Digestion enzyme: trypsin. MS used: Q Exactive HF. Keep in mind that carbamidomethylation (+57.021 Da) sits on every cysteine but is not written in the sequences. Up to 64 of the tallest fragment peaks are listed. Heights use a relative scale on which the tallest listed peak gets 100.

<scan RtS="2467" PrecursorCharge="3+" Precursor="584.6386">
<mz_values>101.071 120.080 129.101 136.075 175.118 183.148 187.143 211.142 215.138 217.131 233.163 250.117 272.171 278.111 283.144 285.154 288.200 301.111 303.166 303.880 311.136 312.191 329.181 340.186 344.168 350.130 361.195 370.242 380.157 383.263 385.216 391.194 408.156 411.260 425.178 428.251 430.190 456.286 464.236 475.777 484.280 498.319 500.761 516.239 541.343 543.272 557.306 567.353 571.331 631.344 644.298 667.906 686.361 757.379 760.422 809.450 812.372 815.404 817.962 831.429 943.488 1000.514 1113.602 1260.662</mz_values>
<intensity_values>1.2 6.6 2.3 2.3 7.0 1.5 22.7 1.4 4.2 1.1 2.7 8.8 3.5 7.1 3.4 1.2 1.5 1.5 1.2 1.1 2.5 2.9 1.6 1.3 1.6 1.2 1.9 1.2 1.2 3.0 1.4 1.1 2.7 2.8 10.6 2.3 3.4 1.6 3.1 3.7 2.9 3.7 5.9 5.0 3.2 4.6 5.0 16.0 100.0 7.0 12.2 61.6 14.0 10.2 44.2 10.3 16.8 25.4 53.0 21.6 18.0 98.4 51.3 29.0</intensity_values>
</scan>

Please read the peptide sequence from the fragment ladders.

The neutral mass is 1750.894 Da for the 3+ precursor at m/z 584.6386.

y series, reading in from the C-terminus, initial value water plus a proton (19.018):
y1 175.118: +156.100 = R
y2 361.195: +186.077 = W
y4 571.331: +210.136 = a gap that may be L/I + P (this step gives no order)
y5 686.361: +115.030 = D
y6 815.404: +129.043 = E
y7 943.488: +128.084 = K
y8 1000.514: +57.026 = G
y9 1113.602: +113.088 = L/I
y10 1260.662: +147.060 = F
The gap from the last y ion to the whole peptide (MH+) is 491.24, which corresponds to a stretch of undetermined residues

The b ions, taken from the N-terminus, build up from a proton (1.007):
b2 215.138: +214.131 = a gap that may be L/I + T (this step gives no order)
b3 329.181: +114.043 = N

The complement of y 1260.662 lies 163.07 from b 329.181: Y

Result: [gap 214.131]NYFLGKED[gap 210.136]WR, incomplete where a mass is shown. Leu and Ile weigh the same, so both are written L.

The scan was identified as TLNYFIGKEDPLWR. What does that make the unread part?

Gap 214.131 -> TL (214.132)
Gap 210.136 -> PL (210.137)
Its calculated mass is 1750.904 Da, and the precursor gives 1750.894.

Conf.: 0.99
Matched peaks: 120.08 [immonium F]; 136.08 [immonium Y]; 175.12 [y(1)]; 183.15 [PL-CO internal]; 187.14 [a(2)]; 211.14 [PL internal]; 215.14 [b(2)]; 250.12 [NY-CO internal]; 278.11 [NY internal]; 283.14 [YF-CO internal]; 311.14 [YF internal]; 329.18 [b(3)]; 344.17 [y(2)-NH3]; 361.20 [y(2)]; 391.19 [LNY internal]; 425.18 [NYF internal]; 430.19 [GKED internal]; 500.76 [y(8)²⁺]; 557.31 [y(9)²⁺]; 571.33 [y(4)]; 686.36 [y(5)]; 815.40 [y(6)]; 943.49 [y(7)]; 1000.51 [y(8)]; 1113.60 [y(9)]; 1260.66 [y(10)]